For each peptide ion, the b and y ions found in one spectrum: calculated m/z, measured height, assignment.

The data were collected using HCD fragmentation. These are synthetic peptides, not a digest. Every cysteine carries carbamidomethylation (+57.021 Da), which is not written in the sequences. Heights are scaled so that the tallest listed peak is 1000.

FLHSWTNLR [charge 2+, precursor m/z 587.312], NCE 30
  peak(175.119, 52) <y1>
  peak(261.160, 33) <b2>
  peak(288.203, 14) <y2>
  peak(398.219, 251) <b3>
  peak(402.246, 22) <y3>
  peak(457.236, 1000) <y7(2+)>
  peak(485.251, 41) <b4>
  peak(503.294, 86) <y4>
  peak(513.778, 94) <y8(2+)>
  peak(671.330, 4) <b5>
  peak(689.373, 238) <y5>
  peak(776.405, 712) <y6>
  peak(913.464, 268) <y7>
  peak(1026.548, 6) <y8>

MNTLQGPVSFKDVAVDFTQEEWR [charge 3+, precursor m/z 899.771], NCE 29
  peak(175.119, 260) <y1>
  peak(246.091, 437) <b2>
  peak(347.138, 678) <b3>
  peak(361.198, 188) <y2>
  peak(588.281, 201) <b5>
  peak(619.283, 249) <y4>
  peak(659.827, 161) <b12(2+)>
  peak(744.879, 156) <b14(2+)>
  peak(747.342, 288) <y5>
  peak(848.390, 425) <y6>
  peak(885.428, 183) <y14(2+)>
  peak(928.944, 172) <y15(2+)>
  peak(995.458, 585) <y7>
  peak(1027.005, 534) <y17(2+)>
  peak(1055.516, 1000) <y18(2+)>
  peak(1110.485, 831) <y8>
  peak(1119.545, 351) <y19(2+)>
  peak(1176.087, 322) <y20(2+)>
  peak(1209.553, 599) <y9>
  peak(1226.611, 234) <y21(2+)>
  peak(1280.591, 663) <y10>
  peak(1318.646, 605) <b12>
  peak(1379.659, 271) <y11>
  peak(1494.686, 275) <y12>

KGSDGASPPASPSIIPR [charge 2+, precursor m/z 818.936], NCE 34
  peak(175.119, 45) <y1>
  peak(186.124, 22) <b2>
  peak(272.172, 125) <y2>
  peak(273.156, 40) <b3>
  peak(385.256, 38) <y3>
  peak(388.183, 114) <b4>
  peak(399.193, 9) <b9(2+)>
  peak(445.204, 19) <b5>
  peak(469.277, 21) <y9(2+)>
  peak(498.340, 13) <y4>
  peak(516.241, 99) <b6>
  peak(517.803, 161) <y10(2+)>
  peak(585.372, 11) <y5>
  peak(603.273, 201) <b7>
  peak(682.425, 144) <y6>
  peak(700.326, 24) <b8>
  peak(769.457, 74) <y7>
  peak(840.494, 43) <y8>
  peak(868.416, 21) <b10>
  peak(937.547, 261) <y9>
  peak(955.448, 30) <b11>
  peak(1034.599, 1000) <y10>
  peak(1052.501, 6) <b12>
  peak(1121.631, 325) <y11>
  peak(1192.668, 66) <y12>
  peak(1249.690, 189) <y13>
  peak(1252.617, 18) <b14>
  peak(1364.717, 43) <y14>
  peak(1365.701, 28) <b15>
  peak(1451.749, 28) <y15>
  peak(1508.770, 92) <y16>

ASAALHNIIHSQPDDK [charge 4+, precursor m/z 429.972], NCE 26
  peak(147.113, 255) <y1>
  peak(159.076, 405) <b2>
  peak(230.114, 154) <b3>
  peak(262.140, 794) <y2>
  peak(413.688, 188) <y7(2+)>
  peak(435.218, 262) <y11(3+)>
  peak(472.913, 159) <y12(3+)>
  peak(474.219, 316) <y4>
  peak(496.592, 418) <y13(3+)>
  peak(520.271, 990) <y14(3+)>
  peak(549.281, 1000) <y15(3+)>
  peak(583.794, 240) <y10(2+)>
  peak(652.323, 498) <y11(2+)>
  peak(689.310, 346) <y6>
  peak(708.865, 124) <y12(2+)>
  peak(744.384, 190) <y13(2+)>
  peak(826.369, 195) <y7>
  peak(1052.537, 32) <y9>
  peak(1166.580, 39) <y10>

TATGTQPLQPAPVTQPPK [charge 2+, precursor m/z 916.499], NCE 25
  peak(147.113, 4) <y1>
  peak(173.092, 19) <b2>
  peak(244.166, 19) <y2>
  peak(274.140, 26) <b3>
  peak(331.161, 26) <b4>
  peak(341.218, 433) <y3>
  peak(432.209, 48) <b5>
  peak(467.771, 3) <y9(2+)>
  peak(469.277, 27) <y4>
  peak(531.801, 8) <y10(2+)>
  peak(560.267, 307) <b6>
  peak(570.325, 45) <y5>
  peak(636.869, 156) <y12(2+)>
  peak(657.320, 18) <b7>
  peak(700.898, 102) <y13(2+)>
  peak(751.422, 15) <y14(2+)>
  peak(766.446, 142) <y7>
  peak(770.404, 69) <b8>
  peak(779.933, 30) <y15(2+)>
  peak(830.457, 138) <y16(2+)>
  peak(837.483, 25) <y8>
  peak(865.975, 4) <y17(2+)>
  peak(898.463, 264) <b9>
  peak(934.536, 1000) <y9>
  peak(995.516, 5) <b10>
  peak(1062.594, 124) <y10>
  peak(1066.553, 40) <b11>
  peak(1175.678, 45) <y11>
  peak(1262.674, 12) <b13>
  peak(1272.731, 968) <y12>
  peak(1363.722, 7) <b14>
  peak(1400.790, 40) <y13>
  peak(1491.780, 67) <b15>
  peak(1501.837, 10) <y14>
  peak(1558.859, 7) <y15>

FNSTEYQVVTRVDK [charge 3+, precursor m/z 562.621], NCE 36
  peak(147.113, 207) <y1>
  peak(262.119, 343) <b2>
  peak(262.140, 65) <y2>
  peak(309.682, 20) <y5(2+)>
  peak(349.151, 62) <b3>
  peak(359.216, 61) <y6(2+)>
  peak(361.208, 28) <y3>
  peak(408.751, 33) <y7(2+)>
  peak(472.780, 48) <y8(2+)>
  peak(517.309, 133) <y4>
  peak(554.311, 199) <y9(2+)>
  peak(618.357, 589) <y5>
  peak(618.833, 76) <y10(2+)>
  peak(669.357, 61) <y11(2+)>
  peak(712.862, 122) <b12(2+)>
  peak(712.873, 122) <y12(2+)>
  peak(717.425, 1000) <y6>
  peak(769.894, 23) <y13(2+)>
  peak(816.494, 991) <y7>
  peak(944.552, 498) <y8>
  peak(1107.616, 352) <y9>
  peak(1236.658, 128) <y10>